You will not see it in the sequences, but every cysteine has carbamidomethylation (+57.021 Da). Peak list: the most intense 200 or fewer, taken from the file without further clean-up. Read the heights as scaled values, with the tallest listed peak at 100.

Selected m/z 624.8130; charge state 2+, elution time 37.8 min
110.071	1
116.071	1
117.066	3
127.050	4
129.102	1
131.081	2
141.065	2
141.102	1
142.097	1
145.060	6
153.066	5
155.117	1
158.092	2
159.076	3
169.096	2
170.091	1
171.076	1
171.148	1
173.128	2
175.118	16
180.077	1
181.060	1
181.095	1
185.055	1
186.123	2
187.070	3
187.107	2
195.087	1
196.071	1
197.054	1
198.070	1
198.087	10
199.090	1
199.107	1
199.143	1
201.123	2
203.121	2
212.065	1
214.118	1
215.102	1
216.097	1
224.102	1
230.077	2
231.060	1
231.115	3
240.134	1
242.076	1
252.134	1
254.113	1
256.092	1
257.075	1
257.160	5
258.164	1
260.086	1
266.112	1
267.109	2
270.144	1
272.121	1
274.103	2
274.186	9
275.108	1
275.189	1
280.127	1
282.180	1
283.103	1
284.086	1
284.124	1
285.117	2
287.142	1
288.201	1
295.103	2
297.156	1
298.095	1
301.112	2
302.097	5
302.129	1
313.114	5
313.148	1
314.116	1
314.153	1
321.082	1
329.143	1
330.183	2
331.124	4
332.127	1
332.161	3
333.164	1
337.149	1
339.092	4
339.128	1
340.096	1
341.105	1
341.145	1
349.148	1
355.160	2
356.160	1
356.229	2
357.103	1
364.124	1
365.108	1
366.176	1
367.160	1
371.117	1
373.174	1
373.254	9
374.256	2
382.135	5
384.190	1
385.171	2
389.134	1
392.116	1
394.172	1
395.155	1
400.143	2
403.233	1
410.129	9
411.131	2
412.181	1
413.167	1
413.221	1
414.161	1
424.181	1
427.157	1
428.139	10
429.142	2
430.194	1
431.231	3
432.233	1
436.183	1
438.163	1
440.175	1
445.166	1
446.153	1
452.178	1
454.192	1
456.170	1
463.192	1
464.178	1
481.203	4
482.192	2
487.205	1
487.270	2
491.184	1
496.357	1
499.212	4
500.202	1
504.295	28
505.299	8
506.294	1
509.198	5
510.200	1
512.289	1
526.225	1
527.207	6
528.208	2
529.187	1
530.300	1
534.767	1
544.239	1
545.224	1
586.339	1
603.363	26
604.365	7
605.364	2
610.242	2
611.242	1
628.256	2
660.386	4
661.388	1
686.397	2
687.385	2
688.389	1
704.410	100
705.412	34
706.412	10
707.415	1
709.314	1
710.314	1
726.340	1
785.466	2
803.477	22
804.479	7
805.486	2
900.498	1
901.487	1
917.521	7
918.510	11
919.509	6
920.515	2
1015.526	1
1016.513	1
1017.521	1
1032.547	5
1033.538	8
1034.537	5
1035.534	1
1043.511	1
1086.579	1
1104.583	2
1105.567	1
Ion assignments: y(1) at 175.118, y(2) at 274.186, y(3) at 373.254, y(4) at 504.295, y(5) at 603.363, y(6) at 704.410, y(7) at 803.477, y(8) at 918.510, y(9) at 1033.538, b(2) at 145.060, b(3) at 216.097, b(4) at 331.124, b(5) at 446.153, b(6) at 545.224, y(1)-NH3 at 158.092, y(2)-NH3 at 257.160, y(3)-NH3 at 356.229, y(4)-NH3 at 487.270, y(5)-NH3 at 586.339, y(6)-H2O at 686.397, y(6)-NH3 at 687.385, y(7)-H2O at 785.466, y(8)-H2O at 900.498, y(8)-NH3 at 901.487, y(9)-H2O at 1015.526, y(9)-NH3 at 1016.513, b(2)-H2O at 127.050, b(3)-H2O at 198.087, b(4)-H2O at 313.114, b(5)-H2O at 428.139, b(6)-H2O at 527.207, b(7)-H2O at 628.256, a(2) at 117.066, internal SA-CO at 131.081, internal SA-H2O at 141.065, internal SA at 159.076, internal VV-CO at 171.148, internal VT-CO at 173.128, internal AD at 187.070, internal N[Deamidated]V-CO at 187.107, internal VV at 199.143, internal VT at 201.123, internal VM-CO at 203.121, internal N[Deamidated]V at 215.102, internal DN[Deamidated] at 231.060, internal VM at 231.115, internal SAD-H2O at 256.092, internal SAD at 274.103, internal ADN[Deamidated] at 302.097, internal TVM-H2O at 314.153, internal VMV at 330.183, internal TVM at 332.161, internal VTVM at 431.231, b(3)-H2O isotope at 199.090, y(2)-NH3 isotope at 258.164, internal SAD isotope at 275.108, y(2) isotope at 275.189, b(4)-H2O isotope at 314.116, b(4) isotope at 332.127, internal TVM isotope at 333.164, y(3) isotope at 374.256, b(5)-H2O isotope at 429.142, internal VTVM isotope at 432.233, y(4) isotope at 505.299, b(6)-H2O isotope at 528.208, y(5) isotope at 604.365, y(5) 2nd isotope at 605.364, y(6)-NH3 isotope at 688.389, y(6) isotope at 705.412, y(6) 2nd isotope at 706.412, y(6) 3rd isotope at 707.415, y(7) isotope at 804.479, y(7) 2nd isotope at 805.486, y(8) isotope at 919.509, y(8) 2nd isotope at 920.515, y(9)-NH3 isotope at 1017.521, y(9) isotope at 1034.537, y(9) 2nd isotope at 1035.534
Possible sequences:
  GSADN[Deamidated]VTVMVVR (medium, 70%)
  GSADNVTVMVVR isolated at M+1 (very low, 30%)
Protein match: Integrin-linked kinase-associated serine/threonine phosphatase 2C (ILKAP, Q9H0C8); Location: 378-389; Observed mass: 1247.611 Da

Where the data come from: Organism(s): Homo sapiens. Digestion of the proteins employed trypsin. Ion dissociation was performed by HCD.